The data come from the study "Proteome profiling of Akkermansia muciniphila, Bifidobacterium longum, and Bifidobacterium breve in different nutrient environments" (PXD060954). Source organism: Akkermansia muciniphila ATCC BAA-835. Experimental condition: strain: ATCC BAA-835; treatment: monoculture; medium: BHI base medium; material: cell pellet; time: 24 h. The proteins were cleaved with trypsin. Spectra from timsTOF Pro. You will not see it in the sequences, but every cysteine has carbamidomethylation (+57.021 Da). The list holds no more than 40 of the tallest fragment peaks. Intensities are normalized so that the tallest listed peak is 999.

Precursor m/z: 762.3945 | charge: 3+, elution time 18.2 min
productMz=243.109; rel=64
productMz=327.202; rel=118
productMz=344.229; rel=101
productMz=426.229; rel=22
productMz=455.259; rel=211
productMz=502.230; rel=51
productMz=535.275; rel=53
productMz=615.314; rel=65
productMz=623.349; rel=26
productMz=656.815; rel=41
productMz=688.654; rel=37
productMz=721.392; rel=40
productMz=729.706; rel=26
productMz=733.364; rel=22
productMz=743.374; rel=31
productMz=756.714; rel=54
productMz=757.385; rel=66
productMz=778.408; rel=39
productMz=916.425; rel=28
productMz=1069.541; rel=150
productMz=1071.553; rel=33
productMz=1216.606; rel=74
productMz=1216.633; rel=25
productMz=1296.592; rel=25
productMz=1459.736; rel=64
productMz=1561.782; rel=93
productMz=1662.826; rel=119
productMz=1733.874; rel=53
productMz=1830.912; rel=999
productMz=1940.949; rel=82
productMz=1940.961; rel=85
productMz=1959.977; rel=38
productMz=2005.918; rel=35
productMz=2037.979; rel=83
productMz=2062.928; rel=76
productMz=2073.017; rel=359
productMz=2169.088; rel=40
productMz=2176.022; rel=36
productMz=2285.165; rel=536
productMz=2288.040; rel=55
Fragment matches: 721.392 [y6] | 778.408 [y7 +G] | 1069.541 [y10 +PGH] | 535.275 [y10++] | 1216.606 [y11 +F] | 1561.782 [y14 +TMI] | 1662.826 [y15 +T] | 1733.874 [y16 +A] | 1830.912 [y17 +P] | 2073.017 [y19 +NQ] | 327.202 [b3 +VLN] | 455.259 [b4 +Q] | 623.349 [b6 +PA] | 1216.633 [b11] | 1940.961 [y18-H2O] | 2169.088 [y20-NH3] | 756.714 [prec-NH3+++] | 2285.165 [prec] | 243.109 [internal NQ] | 502.230 [internal PATTM] | 615.314 [internal PATTMI]
Candidate: VLNQPATTMIFPGHGPYTNVK, very strong
Modifications: none
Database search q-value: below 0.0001
Protein match: Beta-lactamase domain protein (Amuc_2026, B2UP65)
Position in protein: 179-199
Protein's organism: Akkermansia muciniphila